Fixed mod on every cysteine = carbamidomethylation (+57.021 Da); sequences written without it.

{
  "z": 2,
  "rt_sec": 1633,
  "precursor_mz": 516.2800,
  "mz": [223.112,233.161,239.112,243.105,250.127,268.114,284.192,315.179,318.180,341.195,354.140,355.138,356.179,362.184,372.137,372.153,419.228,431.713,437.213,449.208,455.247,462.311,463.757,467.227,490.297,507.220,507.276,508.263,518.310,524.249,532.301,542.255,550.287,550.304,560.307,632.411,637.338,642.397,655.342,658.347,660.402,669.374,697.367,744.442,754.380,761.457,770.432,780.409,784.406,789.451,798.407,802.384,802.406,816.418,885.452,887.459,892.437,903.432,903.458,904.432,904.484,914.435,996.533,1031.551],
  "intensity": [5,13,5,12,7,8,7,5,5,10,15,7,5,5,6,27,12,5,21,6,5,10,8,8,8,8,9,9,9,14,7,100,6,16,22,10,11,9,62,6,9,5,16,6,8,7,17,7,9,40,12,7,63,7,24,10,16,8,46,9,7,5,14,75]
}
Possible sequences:
- KTFLGLEHS, 99%
Elemental formula: C47H74N12O14 | Calculated mass: 1030.5447 Da | Bonds covered: 7 of 8 | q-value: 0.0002 | Protein match: TonB-dependent receptor (CCNA_00028, A0A0H3C5S7) | Protein's organism: Caulobacter vibrioides | Neutral mass: 1030.545 Da | Specificity: one end was not made by the enzyme
Matched peaks: y2 243.105 | internal FLG 318.180 | y3-H2O 354.140 | y3 372.153 | internal TFLG 419.228 | internal GLEH 437.213 | b8-NH3(2+) 455.247 | b8(2+) 463.757 | y4-H2O 467.227 | b4 490.297 | p-H2O(2+) 507.276 | y5-H2O 524.249 | y5 542.255 | a6 632.411 | y6-H2O 637.338 | b6-H2O 642.397 | y6 655.342 | b6 660.402 | a7 761.457 | y7-H2O 784.406 | b7 789.451 | y7 802.406 | y8-H2O 885.452 | y8 903.458 | p 1031.551

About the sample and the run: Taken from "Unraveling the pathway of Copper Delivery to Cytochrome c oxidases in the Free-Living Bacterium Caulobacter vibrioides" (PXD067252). Source species: Caulobacter vibrioides NA1000. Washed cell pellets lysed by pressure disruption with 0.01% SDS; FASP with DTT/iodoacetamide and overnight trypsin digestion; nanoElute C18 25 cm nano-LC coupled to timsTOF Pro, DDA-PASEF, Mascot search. Sample details: strain: NA1000; material: whole cells. Protease for the digest: trypsin. Mass spectrometer used: timsTOF Pro.